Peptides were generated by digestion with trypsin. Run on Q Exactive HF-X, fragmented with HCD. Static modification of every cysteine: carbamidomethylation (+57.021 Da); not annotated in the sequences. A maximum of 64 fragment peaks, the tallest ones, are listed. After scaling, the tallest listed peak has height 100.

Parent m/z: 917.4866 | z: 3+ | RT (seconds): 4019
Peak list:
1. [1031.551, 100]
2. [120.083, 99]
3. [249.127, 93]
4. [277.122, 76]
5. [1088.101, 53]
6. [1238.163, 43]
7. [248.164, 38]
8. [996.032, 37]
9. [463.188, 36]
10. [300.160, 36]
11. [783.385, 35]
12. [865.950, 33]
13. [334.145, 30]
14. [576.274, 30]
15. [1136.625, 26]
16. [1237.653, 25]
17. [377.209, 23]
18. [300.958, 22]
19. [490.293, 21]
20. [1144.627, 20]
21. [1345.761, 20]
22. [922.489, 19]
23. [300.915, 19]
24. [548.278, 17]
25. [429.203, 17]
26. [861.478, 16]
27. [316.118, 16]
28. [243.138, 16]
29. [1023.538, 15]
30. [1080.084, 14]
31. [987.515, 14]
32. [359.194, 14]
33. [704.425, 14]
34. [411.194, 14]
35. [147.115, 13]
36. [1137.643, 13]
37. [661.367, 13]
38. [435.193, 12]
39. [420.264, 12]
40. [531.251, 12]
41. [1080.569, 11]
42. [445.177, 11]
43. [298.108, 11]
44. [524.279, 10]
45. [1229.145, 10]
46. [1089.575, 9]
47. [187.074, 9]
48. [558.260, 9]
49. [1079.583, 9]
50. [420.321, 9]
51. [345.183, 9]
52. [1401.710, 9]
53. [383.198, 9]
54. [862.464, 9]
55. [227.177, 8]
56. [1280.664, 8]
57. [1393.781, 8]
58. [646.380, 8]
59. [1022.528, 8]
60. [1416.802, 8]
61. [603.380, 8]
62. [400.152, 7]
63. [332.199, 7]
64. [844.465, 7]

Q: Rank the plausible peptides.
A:
  FEGELIAFITNNHQGLFDTIIETK (98%)

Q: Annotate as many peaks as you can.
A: 120.083 = imm. F, 147.115 = y(1), 187.074 = internal-EG, 227.177 = internal-LI, 243.138 = internal-EL, 248.164 = y(2), 249.127 = a(2), 277.122 = b(2), 298.108 = internal-EGE-H2O, 300.160 = internal-GEL, 316.118 = internal-EGE, 332.199 = internal-IAF, 334.145 = b(3), 359.194 = y(3)-H2O, 377.209 = y(3), 429.203 = internal-EGEL, 435.193 = a(4), 445.177 = b(4)-H2O, 463.188 = b(4), 490.293 = y(4), 548.278 = a(5), 558.260 = b(5)-H2O, 576.274 = b(5), 603.380 = y(5), 704.425 = y(6), 865.950 = y(15)++, 922.489 = y(16)++, 987.515 = y(17)-NH3++, 996.032 = y(17)++, 1022.528 = y(18)-H2O++, 1031.551 = y(18)++, 1079.583 = y(19)-NH3++, 1080.084 = y(19)-NH3++ M+1, 1088.101 = y(19)++, 1136.625 = y(10), 1144.627 = y(20)++, 1229.145 = y(22)-NH3++, 1237.653 = y(22)++, 1238.163 = y(22)++ M+1

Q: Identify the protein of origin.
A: ATP synthase subunit alpha (atpA, A0A1D2K0N9, Brochothrix thermosphacta), residues 456 to 479.